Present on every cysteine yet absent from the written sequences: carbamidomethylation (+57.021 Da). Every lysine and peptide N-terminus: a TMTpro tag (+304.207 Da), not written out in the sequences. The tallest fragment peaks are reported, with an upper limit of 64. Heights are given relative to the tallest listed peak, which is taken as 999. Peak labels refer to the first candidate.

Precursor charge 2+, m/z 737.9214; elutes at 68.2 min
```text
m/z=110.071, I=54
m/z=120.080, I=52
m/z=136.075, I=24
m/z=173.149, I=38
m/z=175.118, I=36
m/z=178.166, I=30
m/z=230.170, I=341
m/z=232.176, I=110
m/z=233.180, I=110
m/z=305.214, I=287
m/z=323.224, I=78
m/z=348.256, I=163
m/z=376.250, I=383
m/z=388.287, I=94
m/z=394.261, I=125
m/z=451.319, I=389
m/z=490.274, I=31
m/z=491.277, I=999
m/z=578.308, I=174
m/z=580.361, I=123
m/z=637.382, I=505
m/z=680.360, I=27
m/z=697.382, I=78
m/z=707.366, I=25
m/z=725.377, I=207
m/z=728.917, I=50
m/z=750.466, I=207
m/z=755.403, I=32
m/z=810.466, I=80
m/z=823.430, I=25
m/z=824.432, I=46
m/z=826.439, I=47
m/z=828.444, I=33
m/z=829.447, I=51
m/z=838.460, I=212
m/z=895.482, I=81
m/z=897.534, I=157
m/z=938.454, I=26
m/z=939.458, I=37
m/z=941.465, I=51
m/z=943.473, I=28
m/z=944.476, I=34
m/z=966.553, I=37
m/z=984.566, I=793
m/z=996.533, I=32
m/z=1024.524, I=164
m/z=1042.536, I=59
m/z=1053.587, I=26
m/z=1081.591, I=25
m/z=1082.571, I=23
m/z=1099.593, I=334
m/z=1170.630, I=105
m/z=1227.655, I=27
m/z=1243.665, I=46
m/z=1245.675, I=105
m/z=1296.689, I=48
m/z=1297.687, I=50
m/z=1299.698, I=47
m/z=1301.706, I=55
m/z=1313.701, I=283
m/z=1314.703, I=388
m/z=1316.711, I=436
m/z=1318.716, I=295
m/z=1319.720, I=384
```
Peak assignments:
m/z 451.319: y1
m/z 580.361: y2
m/z 637.382: y3
m/z 750.466: y4
m/z 897.534: y5
m/z 984.566: y6
m/z 1099.593: y7
m/z 376.250: b1
m/z 491.277: b2
m/z 578.308: b3
m/z 725.377: b4
m/z 838.460: b5
m/z 895.482: b6
m/z 1024.524: b7
m/z 966.553: y6-H2O
m/z 1081.591: y7-H2O
m/z 1082.571: y7-NH3
m/z 707.366: b4-H2O
m/z 348.256: a1
m/z 697.382: a4
m/z 810.466: a5
m/z 996.533: a7
m/z 728.917: p-H2O²⁺
m/z 120.080: Imm-F
m/z 305.214: tag ion
Candidate: AN[Deamidated]SFLGEK
Reliability: confident, 99%
Formula: C54[13C]14H109N11[15N]4O20
Mass error: -2.8 ppm
Cleavages seen: 7 of 7
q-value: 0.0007
From protein: Complement C4-A (C4A, P0C0L4)
Observed mass: 1473.828 Da

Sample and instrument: Material from Homo sapiens was analysed. Digestion protease: trypsin. Precursors were fragmented using HCD; instrument: Orbitrap Exploris 480.